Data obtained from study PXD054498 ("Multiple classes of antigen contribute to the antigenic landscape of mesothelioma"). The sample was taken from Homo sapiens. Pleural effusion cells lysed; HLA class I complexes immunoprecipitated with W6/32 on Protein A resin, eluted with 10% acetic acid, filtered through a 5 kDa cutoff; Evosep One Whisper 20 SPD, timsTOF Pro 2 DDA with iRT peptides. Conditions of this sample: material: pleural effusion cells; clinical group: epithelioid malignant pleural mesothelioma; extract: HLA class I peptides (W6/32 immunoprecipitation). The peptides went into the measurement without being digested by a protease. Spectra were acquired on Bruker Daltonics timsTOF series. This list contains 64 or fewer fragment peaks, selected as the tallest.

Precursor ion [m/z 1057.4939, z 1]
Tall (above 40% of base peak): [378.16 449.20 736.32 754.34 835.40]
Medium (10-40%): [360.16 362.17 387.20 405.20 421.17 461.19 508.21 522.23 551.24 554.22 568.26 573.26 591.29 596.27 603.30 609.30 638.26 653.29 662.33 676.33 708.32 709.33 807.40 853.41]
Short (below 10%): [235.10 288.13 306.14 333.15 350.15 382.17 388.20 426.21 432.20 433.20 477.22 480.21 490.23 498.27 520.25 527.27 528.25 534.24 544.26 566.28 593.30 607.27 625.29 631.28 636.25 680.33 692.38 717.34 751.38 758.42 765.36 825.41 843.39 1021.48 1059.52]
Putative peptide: DVYAFGTVW 0.99
Modified residues: none; Chemical formula: C52H68N10O14; Monoisotopic mass: 1056.4916 Da; Mass error: -4.8 ppm; Bond coverage: 7 of 8; From protein: Kinase suppressor of Ras 1 (KSR1, Q8IVT5); Species: Homo sapiens; Precursor neutral mass: 1056.487 Da; Order not fixed by the main ion series: D1-V2
Annotated peaks: y3 405.20 | y5 609.30 | y6 680.33 | y7 843.39 | b3 378.16 | b4 449.20 | b5 596.27 | b6 653.29 | b7 754.34 | b8 853.41 | y3-H2O 387.20 | y5-H2O 591.29 | y6-H2O 662.33 | y7-H2O 825.41 | b7-H2O 736.32 | b8-H2O 835.40 | a6 625.29 | YA internal 235.10 | FGT-H2O internal 288.13 | FGT internal 306.14 | YAF internal 382.17 | y3-H2O isotope 388.20